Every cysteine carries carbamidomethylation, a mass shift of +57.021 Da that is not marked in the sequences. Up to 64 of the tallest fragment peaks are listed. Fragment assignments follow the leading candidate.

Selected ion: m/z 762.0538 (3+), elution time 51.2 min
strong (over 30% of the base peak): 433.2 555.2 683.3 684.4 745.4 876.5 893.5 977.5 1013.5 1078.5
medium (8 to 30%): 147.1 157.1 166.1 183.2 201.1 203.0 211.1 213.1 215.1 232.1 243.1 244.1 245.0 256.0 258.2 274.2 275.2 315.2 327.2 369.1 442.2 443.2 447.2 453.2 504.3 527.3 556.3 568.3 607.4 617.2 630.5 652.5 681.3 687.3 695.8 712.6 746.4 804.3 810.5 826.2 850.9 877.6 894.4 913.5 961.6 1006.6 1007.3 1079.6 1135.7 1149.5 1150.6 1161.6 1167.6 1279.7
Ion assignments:
ion	m/z
y1	147.1
y2	275.2
y5	630.5
y6	745.4
y7	876.5
y8	977.5
y9	1078.5
y10	1149.5
b2	213.1
b3	327.2
b4	442.2
b5	555.2
b6	683.3
b8	893.5
b9	1006.6
b10	1135.7
b10(2+)	568.3
y2-17	258.2
a5	527.3
b6 isotope	684.4
y6 isotope	746.4
y7 isotope	877.6
b8 isotope	894.4
y9 isotope	1079.6
y10 isotope	1150.6
Best hit: DPNDLQPILEATTMDELLQK
Conf.: 98%
Modified residues: none; Theoretical neutral mass: 2283.1304 Da; Error: +4.0 ppm; Explained intensity: 50%; Backbone bonds with an ion: 15 of 19; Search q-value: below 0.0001; Protein: Lon N-terminal domain-containing protein (Nmar_1685, A9A2Q4); Residues: 171-190; Protein's organism: Nitrosopumilus maritimus; Observed mass: 2283.140 Da

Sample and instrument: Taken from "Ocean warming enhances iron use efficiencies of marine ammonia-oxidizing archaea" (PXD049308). Species sampled: Nitrosopumilus maritimus SCM1. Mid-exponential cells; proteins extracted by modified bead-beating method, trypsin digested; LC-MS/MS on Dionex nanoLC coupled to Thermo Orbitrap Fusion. Conditions of this sample: strain: SCM1; material: whole cells; medium: trace metal clean medium with 1 mM ammonia. Peptides were generated by digestion with trypsin. Mass spectrometer: Orbitrap Fusion. The fragment scans are low resolution (about ±0.5 m/z).